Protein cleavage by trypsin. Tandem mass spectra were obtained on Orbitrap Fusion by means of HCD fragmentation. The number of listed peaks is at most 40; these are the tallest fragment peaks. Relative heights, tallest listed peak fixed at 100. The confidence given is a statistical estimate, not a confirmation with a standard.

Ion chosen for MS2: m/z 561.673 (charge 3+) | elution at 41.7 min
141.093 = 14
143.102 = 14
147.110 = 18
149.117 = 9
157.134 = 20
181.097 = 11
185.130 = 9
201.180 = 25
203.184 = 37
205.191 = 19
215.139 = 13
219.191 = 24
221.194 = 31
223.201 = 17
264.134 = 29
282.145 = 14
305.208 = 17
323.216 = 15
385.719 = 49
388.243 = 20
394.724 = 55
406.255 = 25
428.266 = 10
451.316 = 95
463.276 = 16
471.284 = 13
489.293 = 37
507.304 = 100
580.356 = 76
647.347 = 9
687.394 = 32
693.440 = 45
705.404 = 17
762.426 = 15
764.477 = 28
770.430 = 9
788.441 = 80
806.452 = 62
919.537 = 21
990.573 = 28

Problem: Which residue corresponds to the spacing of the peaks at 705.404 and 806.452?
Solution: gap=101.048; residue=threonine (T); residue mass=101.048

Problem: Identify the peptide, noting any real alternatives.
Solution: [iTRAQ8plex]-TTPTTLALEK[iTRAQ8plex]
Match confidence: almost certain, 99%

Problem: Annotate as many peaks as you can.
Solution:
451.316	y(1)
580.356	y(2)
693.440	y(3)
764.477	y(4)
406.255	b(1)
507.304	b(2)
705.404	b(4)
806.452	b(5)
919.537	b(6)
990.573	b(7)
489.293	b(2)-H2O
687.394	b(4)-H2O
788.441	b(5)-H2O
215.139	int(TL)